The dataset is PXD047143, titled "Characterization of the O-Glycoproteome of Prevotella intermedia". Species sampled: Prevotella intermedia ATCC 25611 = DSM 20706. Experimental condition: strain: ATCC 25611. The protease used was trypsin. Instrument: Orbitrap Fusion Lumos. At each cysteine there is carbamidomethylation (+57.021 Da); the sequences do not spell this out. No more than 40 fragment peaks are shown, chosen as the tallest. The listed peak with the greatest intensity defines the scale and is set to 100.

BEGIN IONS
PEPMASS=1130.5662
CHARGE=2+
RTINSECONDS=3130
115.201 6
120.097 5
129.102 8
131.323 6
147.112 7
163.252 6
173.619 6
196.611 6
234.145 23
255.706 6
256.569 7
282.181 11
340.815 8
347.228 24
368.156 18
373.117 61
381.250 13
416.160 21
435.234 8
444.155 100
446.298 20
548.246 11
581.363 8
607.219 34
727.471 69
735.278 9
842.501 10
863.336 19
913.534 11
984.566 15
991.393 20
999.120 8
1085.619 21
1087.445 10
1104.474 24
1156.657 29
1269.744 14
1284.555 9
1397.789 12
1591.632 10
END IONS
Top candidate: (pyro)-EM(ox)NAYQQQLATAADPALVISK
Estimated confidence: 0.75
Other candidates: -
Neutral mass: 2259.118 Da
Labelled peaks: y1-H2O = 129.102, y1 = 147.112, y2 = 234.145, int PAL = 282.181, y3 = 347.228, b3 = 373.117, int PALV = 381.250, a4 = 416.160, b4 = 444.155, y4 = 446.298, int YQQQ = 548.246, int PALVIS = 581.363, b5 = 607.219, y7 = 727.471, b6 = 735.278, y8 = 842.501, b7 = 863.336, y9 = 913.534, y10 = 984.566, b8 = 991.393, y11 = 1085.619, b9-NH3 = 1087.445, b9 = 1104.474, y12 = 1156.657, y13 = 1269.744, y14 = 1397.789